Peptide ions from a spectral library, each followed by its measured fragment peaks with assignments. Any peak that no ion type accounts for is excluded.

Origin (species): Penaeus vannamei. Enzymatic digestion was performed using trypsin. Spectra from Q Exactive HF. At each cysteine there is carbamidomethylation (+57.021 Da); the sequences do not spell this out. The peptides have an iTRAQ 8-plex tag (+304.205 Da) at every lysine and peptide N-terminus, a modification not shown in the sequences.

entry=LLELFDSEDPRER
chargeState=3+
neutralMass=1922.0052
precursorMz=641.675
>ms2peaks
102.0554  3 [immonium E]; 112.0872  2 [immonium R-NH3]; 175.1192  8 [y1]; 215.1392  2 [int(LE-CO)]; 235.1075  2 [int(FD-CO)]; 243.1343  3 [int(LE)]; 263.1024  3 [int(FD)]; 270.6478  5 [y4-NH3²⁺];
279.1611  100 [y4²⁺]; 356.2185  3 [int(LEL)]; 383.2025  3 [int(PRE)]; 390.2979  2 [a1]; 418.2942  13 [b1]; 444.7120  11 [y7²⁺]; 531.3784  7 [b2]; 540.2900  7 [y4-NH3];
557.3162  15 [y4]; 660.4213  12 [b3]; 753.3665  2 [y12²⁺]; 773.5064  5 [b4]; 986.4200  2 [y8-NH3]; 1035.6006  5 [b6]; 1366.6973  6 [b9]
Confidence in the match: 0.99

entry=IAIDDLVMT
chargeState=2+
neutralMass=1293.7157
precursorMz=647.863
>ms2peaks
102.0554  13 [y1-H2O]; 104.0531  73 [immonium M]; 233.0954  25 [y2-H2O]; 251.1060  29 [y2]; 305.2075  25 [intact tag]; 350.1708  12 [y3]; 418.2903  48 [b1]; 489.3267  34 [b2];
602.4124  16 [b3]; 717.4390  11 [b4]; 832.4657  100 [b5]; 917.5476  8 [a6]; 945.5494  60 [b6]; 1044.6138  16 [b7]
Confidence in the match: 0.99